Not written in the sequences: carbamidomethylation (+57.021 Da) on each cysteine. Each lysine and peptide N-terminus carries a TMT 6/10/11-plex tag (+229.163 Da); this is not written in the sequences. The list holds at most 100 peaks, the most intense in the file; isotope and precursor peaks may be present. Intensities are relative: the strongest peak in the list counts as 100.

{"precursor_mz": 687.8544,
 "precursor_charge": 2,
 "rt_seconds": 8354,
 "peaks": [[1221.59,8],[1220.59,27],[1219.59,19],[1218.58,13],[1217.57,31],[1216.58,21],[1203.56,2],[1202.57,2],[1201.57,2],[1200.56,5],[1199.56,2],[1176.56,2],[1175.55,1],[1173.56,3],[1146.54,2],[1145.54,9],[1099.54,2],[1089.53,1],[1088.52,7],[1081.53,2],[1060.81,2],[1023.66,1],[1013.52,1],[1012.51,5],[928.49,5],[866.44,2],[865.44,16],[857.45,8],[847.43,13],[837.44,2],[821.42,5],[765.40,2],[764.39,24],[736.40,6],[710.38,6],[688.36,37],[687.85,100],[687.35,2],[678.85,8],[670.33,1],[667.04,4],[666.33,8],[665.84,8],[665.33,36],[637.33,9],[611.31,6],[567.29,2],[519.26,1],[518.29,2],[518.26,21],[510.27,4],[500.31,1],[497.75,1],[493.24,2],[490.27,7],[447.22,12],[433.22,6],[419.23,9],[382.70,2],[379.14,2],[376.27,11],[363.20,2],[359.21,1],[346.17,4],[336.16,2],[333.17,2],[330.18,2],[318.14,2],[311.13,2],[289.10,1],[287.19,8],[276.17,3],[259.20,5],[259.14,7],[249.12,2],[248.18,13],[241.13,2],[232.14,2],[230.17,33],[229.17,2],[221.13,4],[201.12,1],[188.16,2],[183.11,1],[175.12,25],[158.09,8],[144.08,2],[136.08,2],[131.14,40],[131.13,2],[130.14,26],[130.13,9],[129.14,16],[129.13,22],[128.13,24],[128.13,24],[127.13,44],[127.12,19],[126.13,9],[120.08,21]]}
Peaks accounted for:
  687.85 p(2+)
  127.13 reporter ion
  131.14 reporter ion
  688.36 p(2+)+i
  665.33 b4
  230.17 whole tag
  130.14 reporter ion
  175.12 y1
  128.13 reporter ion
  764.39 b5
  128.13 reporter ion
  129.13 reporter ion
  120.08 imm F
  518.26 b3
  127.12 reporter ion
  129.14 reporter ion
  865.44 b6
  847.43 b6-H2O
  447.22 b2
  126.13 reporter ion
  637.33 a4
  419.23 a2
  130.13 reporter ion
  678.85 p-H2O(2+)
  158.09 y1-NH3
  287.19 b1
  857.45 y7
  666.33 b4+i
  1088.52 y9
  490.27 a3
  259.14 y2-NH3
  736.40 a5
  611.31 y5
  710.38 y6
  1012.51 b7
  259.20 a1
  928.49 y8
  346.17 y3-NH3
  221.13 internal TF-CO
  510.27 y4
  276.17 y2
  765.40 b5+i
  249.12 internal TF
  1081.53 b8-H2O
  318.14 internal TFS-H2O
  1099.54 b8
  379.14 internal CAF
  363.20 y3
  866.44 b6+i
  837.44 a6
  493.24 y4-NH3
  131.13 reporter ion
  336.16 internal TFS
  183.11 internal VT-H2O
  519.26 b3+i
  201.12 internal VT
  1013.52 b7+i
  1089.53 y9+i
Proposed sequence: GCAFVTFSTR
Match probability: 99%
Modifications: only the fixed ones
Formula: C58[13C]4H96N15[15N]O17S
Calculated monoisotopic mass: 1373.6965 Da
Precursor mass error: -1.6 ppm
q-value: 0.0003
From protein: CUGBP Elav-like family member 2 (CELF2, O95319)
Protein positions: 173-182
Neutral mass: 1373.694 Da
Order taken from the database: none

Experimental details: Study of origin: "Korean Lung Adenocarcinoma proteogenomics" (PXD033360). The specimen is from Homo sapiens. Sample conditions: material: lung tissue; clinical group: never-smoker lung adenocarcinoma without EGFR or ALK alteration; extract: tryptic peptides, high-pH reversed-phase fraction, global proteome; fraction: 12. Protein cleavage by trypsin. Instrument: Q Exactive; fragmentation: HCD.